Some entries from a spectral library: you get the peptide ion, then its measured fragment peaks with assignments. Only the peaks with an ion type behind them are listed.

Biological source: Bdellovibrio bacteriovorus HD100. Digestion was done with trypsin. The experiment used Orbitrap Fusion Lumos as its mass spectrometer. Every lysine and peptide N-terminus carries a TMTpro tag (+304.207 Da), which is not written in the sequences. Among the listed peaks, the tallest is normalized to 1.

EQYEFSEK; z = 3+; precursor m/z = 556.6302
281.680 0.04 [y2-H2O²⁺]
305.214 0.28 [cleaved tag]
434.257 0.35 [b1]
451.319 1.00 [y1]
562.313 0.80 [b2]
580.362 0.25 [y2]
667.394 0.40 [y3]
697.384 0.17 [a3]
725.378 0.48 [b3]
814.464 0.16 [y4]
826.423 0.11 [a4]
854.420 0.62 [b4]
Probability correct: 99%

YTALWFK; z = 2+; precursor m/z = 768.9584
305.214 0.28 [cleaved tag]
440.283 0.14 [a1]
451.320 1.00 [y1]
468.278 0.27 [b1]
569.324 0.23 [b2]
598.388 0.39 [y2]
612.370 0.09 [a3]
640.362 0.34 [b3]
753.445 0.59 [b4]
784.468 0.40 [y3]
897.548 0.19 [y4]
911.529 0.10 [a5]
939.523 0.28 [b5]
968.589 0.10 [y5]
1069.633 0.14 [y6]
1086.601 0.11 [b6]
Probability correct: 99%

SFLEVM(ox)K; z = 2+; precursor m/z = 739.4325
305.214 0.08 [cleaved tag]
364.251 0.06 [a1]
392.247 0.12 [b1]
451.320 0.26 [y1]
534.356 0.11 [y2-CH4SO]
539.314 0.07 [b2]
624.395 0.05 [a3]
633.423 0.09 [y3-CH4SO]
652.397 0.08 [b3]
697.418 0.09 [y3]
707.432 1.00 [precursor-CH4SO²⁺]
762.468 0.05 [y4-CH4SO]
781.440 0.23 [b4]
852.518 0.14 [a5]
880.510 0.17 [b5]
963.546 0.11 [b6-CH4SO]
1022.620 0.05 [y6-CH4SO]
Probability correct: 98%

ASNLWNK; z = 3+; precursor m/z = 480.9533
159.092 0.68 [imm(W)]
202.082 0.02 [internal SN]
305.214 0.14 [cleaved tag]
348.257 0.02 [a1]
367.711 0.06 [y3-NH3²⁺]
376.251 0.18 [b1]
445.273 0.06 [b2-H2O]
451.320 0.31 [y1]
463.283 0.15 [b2]
548.334 0.09 [y2-NH3]
549.332 0.12 [a3]
559.316 0.09 [b3-H2O]
565.363 0.62 [y2]
577.326 1.00 [b3]
662.415 0.21 [a4]
690.410 0.44 [b4]
734.414 0.02 [y3-NH3]
751.441 0.10 [y3]
Probability correct: 99%